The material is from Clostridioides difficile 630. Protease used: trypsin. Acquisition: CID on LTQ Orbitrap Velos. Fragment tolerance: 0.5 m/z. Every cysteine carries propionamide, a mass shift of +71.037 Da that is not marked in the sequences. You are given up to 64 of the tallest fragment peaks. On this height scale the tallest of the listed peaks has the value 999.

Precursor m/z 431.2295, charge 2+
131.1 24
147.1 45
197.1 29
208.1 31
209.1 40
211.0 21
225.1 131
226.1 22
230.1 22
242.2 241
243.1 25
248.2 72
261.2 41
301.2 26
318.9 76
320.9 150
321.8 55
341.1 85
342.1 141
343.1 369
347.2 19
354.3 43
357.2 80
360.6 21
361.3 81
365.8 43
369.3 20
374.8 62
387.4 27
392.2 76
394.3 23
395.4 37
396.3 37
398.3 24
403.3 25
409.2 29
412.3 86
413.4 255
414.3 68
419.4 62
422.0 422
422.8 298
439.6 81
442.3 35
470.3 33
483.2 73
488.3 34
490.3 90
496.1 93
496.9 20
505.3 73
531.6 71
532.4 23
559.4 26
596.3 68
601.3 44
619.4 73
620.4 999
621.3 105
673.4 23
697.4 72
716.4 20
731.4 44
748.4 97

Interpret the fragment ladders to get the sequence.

Precursor: m/z 431.2295; charge: 2+; neutral mass: 860.444 Da.

Starting from water plus a proton (19.018), the y series reads from the C-terminus:
y1 147.1: +128.1 = K/Q
y2 261.2: +114.1 = N
y3 392.2: +131.0 = M
y4 505.3: +113.1 = L/I
y5 620.4: +115.1 = D
y6 748.4: +128.0 = K/Q
Mass difference, last y ion to MH+: 113.1 = L/I

With a proton (1.007) as the starting point, the b ladder from the N-terminus reads:
b2 242.2: +241.2 = perhaps K/Q + L/I (order unknown)
b3 357.2: +115.0 = D
b4 470.3: +113.1 = L/I
b5 601.3: +131.0 = M
Interval from the last b ion to the full peptide (MH+ less H2O): 242.1 = perhaps E + L/I, or K/Q + N (order unknown)

So the match is LQDIMNK, and its mass works out to 860.443 Da. These steps cannot tell L from I or K from Q.

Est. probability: 0.99
Fragment ions: y1+ (147.1), y2+ (261.2), y3+ (392.2), y4+ (505.3), y5+ (620.4), y6+ (748.4), b2+ (242.2), b3+ (357.2), b4+ (470.3), b5+ (601.3), y4-NH3+ (488.3), y6-NH3+ (731.4), b2-NH3+ (225.1), b6-H2O+ (697.4), a4+ (442.3), p-H2O++ (422.0), y5+ isotope (621.3)